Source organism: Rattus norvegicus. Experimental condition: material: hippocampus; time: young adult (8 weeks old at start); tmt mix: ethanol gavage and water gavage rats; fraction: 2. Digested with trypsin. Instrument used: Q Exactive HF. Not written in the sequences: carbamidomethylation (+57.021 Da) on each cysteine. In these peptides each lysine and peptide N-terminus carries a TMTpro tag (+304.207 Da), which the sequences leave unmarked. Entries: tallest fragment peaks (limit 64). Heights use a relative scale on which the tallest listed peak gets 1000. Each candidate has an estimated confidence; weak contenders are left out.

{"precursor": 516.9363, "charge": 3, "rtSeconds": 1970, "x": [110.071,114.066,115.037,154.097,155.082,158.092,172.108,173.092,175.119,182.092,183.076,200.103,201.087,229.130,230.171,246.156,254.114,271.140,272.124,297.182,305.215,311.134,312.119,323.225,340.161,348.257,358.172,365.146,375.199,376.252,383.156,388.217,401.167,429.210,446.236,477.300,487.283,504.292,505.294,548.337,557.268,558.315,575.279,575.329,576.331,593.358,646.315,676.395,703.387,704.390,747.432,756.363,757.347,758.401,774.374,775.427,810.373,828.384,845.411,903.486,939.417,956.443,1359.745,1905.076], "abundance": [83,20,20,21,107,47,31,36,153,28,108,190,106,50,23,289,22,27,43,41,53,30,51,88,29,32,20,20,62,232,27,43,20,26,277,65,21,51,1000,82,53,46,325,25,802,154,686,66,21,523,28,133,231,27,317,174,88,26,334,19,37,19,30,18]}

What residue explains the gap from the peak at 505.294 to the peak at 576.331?
The spacing of 71.037 matches alanine (A), whose residue mass is 71.037.

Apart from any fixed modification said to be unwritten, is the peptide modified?
Modifications to report: none.

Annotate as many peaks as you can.
y(1) = 175.119 | y(2) = 246.156 | y(3) = 375.199 | y(4) = 446.236 | y(5) = 575.279 | y(6) = 646.315 | y(7) = 774.374 | y(8) = 845.411 | b(1) = 376.252 | b(2) = 505.294 | b(3) = 576.331 | b(4) = 704.390 | b(5) = 775.427 | b(6) = 903.486 | y(1)-NH3 = 158.092 | y(2)-NH3 = 229.130 | y(3)-NH3 = 358.172 | y(4)-NH3 = 429.210 | y(5)-H2O = 557.268 | y(7)-H2O = 756.363 | y(7)-NH3 = 757.347 | y(8)-NH3 = 828.384 | y(9)-NH3 = 956.443 | b(2)-H2O = 487.283 | b(3)-H2O = 558.315 | b(5)-NH3 = 758.401 | a(1) = 348.257 | a(2) = 477.300 | a(3) = 548.337 | a(4) = 676.395 | a(5) = 747.432 | internal AQ-CO = 172.108 | internal EA-CO = 173.092 | internal EA-H2O = 183.076 | internal AQ = 200.103 | internal EA = 201.087 | internal AEA-H2O = 254.114 | internal AQA = 271.140 | internal AEA = 272.124 | internal AEAE = 401.167 | whole tag = 305.215

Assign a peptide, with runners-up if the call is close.
AEAQAQAEAEAR, near certain

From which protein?
LIM domain 7 (Lmo7, A0ABK0LP56), residues 1413 to 1424 (not unique: other genes encoding it, 1).

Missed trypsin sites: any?
No missed cleavages.